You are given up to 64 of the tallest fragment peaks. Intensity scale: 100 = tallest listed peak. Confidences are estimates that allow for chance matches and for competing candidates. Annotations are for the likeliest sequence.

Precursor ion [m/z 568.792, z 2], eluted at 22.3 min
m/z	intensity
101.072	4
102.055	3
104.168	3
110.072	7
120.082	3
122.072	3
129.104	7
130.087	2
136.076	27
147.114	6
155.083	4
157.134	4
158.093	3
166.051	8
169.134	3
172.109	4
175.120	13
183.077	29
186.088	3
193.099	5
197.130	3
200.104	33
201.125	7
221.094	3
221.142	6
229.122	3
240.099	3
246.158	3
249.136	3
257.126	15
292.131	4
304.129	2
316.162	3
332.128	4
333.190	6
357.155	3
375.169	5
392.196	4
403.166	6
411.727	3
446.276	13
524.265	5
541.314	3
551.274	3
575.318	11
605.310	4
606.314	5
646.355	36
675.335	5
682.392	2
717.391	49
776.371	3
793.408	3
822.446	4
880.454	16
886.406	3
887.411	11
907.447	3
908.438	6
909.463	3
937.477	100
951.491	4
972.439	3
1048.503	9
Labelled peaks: immonium Q = 101.072; immonium E = 102.055; immonium Y = 136.076; y1-NH3 = 158.093; a2 = 172.109; y1 = 175.120; b2-NH3 = 183.077; internal-QG = 186.088; internal-GY-CO = 193.099; b2 = 200.104; internal-IS = 201.125; internal-GY = 221.094; b3-NH3 = 240.099; y2 = 246.158; b3 = 257.126; internal-GYA = 292.131; y3-NH3 = 316.162; y3 = 333.190; b4-NH3 = 403.166; y4 = 446.276; y10-H2O++ = 524.265; y5 = 575.318; y6 = 646.355; y7 = 717.391; y8 = 880.454; y9 = 937.477; y10-NH3 = 1048.503
Likeliest peptide: AQGYAAEISAR, probability 99%
Monoisotopic mass: 1135.5622 Da
Share of listed intensity explained: 73%
Cleavages seen: 9 of 10
Protein's organism: Saccharomyces cerevisiae
Precursor neutral mass: 1135.569 Da
Specificity: one end was not made by the enzyme

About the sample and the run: Biological source: Saccharomyces cerevisiae. Sample conditions: material: mitochondria; genotype: fmp40 deletion; method: Orbitrap Exploris 480, DDA positive mode. Digestion enzyme: trypsin. Precursors were fragmented using HCD.